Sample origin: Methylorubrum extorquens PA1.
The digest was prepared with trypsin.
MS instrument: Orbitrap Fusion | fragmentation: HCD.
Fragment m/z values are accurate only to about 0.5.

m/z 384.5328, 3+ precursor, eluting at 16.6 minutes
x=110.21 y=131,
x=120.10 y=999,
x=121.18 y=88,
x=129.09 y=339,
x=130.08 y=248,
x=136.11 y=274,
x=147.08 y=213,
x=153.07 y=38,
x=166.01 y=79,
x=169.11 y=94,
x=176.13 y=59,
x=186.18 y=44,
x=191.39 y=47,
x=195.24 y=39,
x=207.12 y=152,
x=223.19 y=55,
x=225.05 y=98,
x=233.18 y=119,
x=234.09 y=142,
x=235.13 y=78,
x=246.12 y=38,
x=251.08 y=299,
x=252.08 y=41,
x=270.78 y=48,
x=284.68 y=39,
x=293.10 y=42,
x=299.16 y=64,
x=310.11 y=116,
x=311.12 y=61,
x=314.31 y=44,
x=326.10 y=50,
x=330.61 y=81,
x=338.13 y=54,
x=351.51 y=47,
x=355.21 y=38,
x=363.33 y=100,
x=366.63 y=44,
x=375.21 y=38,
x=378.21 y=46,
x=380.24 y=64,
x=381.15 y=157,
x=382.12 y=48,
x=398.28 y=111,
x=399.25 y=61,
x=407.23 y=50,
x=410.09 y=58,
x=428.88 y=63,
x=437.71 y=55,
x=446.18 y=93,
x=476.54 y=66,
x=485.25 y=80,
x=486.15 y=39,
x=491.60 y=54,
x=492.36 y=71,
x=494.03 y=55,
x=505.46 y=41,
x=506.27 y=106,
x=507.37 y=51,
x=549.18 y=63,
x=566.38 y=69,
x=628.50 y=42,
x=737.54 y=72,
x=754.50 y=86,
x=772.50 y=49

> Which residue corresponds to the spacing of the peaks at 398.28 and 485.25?
The difference is 86.97, which corresponds to serine (S), residue mass 87.03.

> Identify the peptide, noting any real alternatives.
{"FLHSTGQAYK": "99%"}

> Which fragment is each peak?
147.08 is y1, 310.11 is y2, 381.15 is y3, 566.38 is y5, 754.50 is y7, 446.18 is y8(2+), 398.28 is b3, 485.25 is b4, 129.09 is y1-H2O, 363.33 is y3-H2O, 380.24 is b3-H2O, 233.18 is a2, 110.21 is immonium H, 120.10 is immonium F, 136.11 is immonium Y, 382.12 is y3 isotope

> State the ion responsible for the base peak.
The ion at m/z 120.10 is immonium F, corresponding to the immonium ion of phenylalanine.

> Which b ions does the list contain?
b3 and b4.

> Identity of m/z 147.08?
The peak at m/z 147.08 is assigned to y1, which represents the last residue (K), charge 1+.